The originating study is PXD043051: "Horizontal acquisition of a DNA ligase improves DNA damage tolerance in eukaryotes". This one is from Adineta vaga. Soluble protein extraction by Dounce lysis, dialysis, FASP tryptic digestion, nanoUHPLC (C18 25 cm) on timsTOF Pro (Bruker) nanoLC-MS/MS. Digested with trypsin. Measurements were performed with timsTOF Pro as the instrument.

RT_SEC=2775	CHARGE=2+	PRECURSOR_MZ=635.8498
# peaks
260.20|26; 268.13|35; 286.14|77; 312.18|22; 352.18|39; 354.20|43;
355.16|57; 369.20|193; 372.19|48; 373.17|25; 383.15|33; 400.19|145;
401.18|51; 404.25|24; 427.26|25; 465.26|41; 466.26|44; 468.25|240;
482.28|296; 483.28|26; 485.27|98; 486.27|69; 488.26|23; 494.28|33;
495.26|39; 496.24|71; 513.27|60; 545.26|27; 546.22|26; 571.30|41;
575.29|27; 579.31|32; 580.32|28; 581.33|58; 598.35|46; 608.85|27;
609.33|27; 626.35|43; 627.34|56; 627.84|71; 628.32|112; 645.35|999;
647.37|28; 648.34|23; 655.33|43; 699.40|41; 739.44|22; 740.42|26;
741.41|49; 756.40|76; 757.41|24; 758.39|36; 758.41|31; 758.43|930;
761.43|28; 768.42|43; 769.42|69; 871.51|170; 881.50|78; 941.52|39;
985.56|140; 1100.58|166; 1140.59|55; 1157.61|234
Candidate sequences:
#1 IGDNLLYLGHR (secure)
Elemental formula: C57H91N17O16
Share of listed intensity explained: 74%
Cleavages seen: 9 of 10
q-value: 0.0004
Residues the ladder does not order: H10-R11
Fragment annotation: 268.13 = b_3-H2O; 286.14 = b_3; 312.18 = y_2; 352.18 = y_3-NH3; 369.20 = y_3; 372.19 = a_4; 383.15 = b_4-NH3; 400.19 = b_4; 465.26 = y_4-NH3; 482.28 = y_4; 485.27 = a_5; 495.26 = b_5-H2O; 496.24 = b_5-NH3; 513.27 = b_5; 579.31 = y_10^2; 609.33 = b_6-NH3; 626.35 = b_6; 627.34 = parent-NH3^2; 627.84 = parent-NH3^2 13C; 628.32 = y_5-NH3; 645.35 = y_5; 741.41 = y_6-NH3; 758.43 = y_6; 871.51 = y_7; 941.52 = b_9-H2O; 985.56 = y_8; 1100.58 = y_9; 1140.59 = y_10-NH3; 1157.61 = y_10